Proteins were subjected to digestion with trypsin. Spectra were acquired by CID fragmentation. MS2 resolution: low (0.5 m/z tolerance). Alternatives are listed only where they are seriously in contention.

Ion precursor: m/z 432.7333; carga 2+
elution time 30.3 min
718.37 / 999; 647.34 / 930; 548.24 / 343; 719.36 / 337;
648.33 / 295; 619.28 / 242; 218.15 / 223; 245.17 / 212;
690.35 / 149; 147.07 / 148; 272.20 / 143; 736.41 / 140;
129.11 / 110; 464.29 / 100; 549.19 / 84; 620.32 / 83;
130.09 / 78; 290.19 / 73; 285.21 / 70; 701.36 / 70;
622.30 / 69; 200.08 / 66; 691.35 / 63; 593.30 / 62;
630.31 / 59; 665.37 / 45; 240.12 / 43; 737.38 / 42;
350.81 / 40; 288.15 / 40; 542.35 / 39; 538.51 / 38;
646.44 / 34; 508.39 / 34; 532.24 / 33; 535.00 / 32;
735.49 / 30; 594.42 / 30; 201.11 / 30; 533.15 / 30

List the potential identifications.
RDEFVAK
Probability correct: 98%
Alternatives: nothing close

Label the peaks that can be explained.
m/z 129.11: a1+ or y1-H2O+
m/z 147.07: y1+
m/z 200.08: y2-H2O+
m/z 218.15: y2+
m/z 272.20: b2+
m/z 464.29: y4+
m/z 548.24: b4+
m/z 549.19: b4+ iso1
m/z 593.30: y5+
m/z 594.42: y5+ iso1
m/z 619.28: a5+
m/z 630.31: b5-NH3+
m/z 647.34: b5+
m/z 648.33: b5+ iso1
m/z 690.35: y6-H2O+ or a6+
m/z 701.36: b6-NH3+
m/z 718.37: b6+
m/z 719.36: b6+ iso1

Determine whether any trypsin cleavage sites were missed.
1, after R1.

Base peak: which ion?
The peak at m/z 718.37 is assigned to b6+, which represents the first 6 residues (RDEFVA), charge 1+.